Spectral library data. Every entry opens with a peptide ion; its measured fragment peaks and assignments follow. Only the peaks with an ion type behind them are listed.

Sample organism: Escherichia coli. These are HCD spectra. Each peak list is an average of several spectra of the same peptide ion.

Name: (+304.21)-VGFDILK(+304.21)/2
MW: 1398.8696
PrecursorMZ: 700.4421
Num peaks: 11
305.21 538 whole tag
376.29 181 a1
404.28 999 b1
451.32 765 y1
461.30 283 b2
564.40 235 y2
677.49 188 y3
723.40 728 b4
836.49 325 b5
949.56 191 b6
996.61 311 y6
Posterior probability: 99%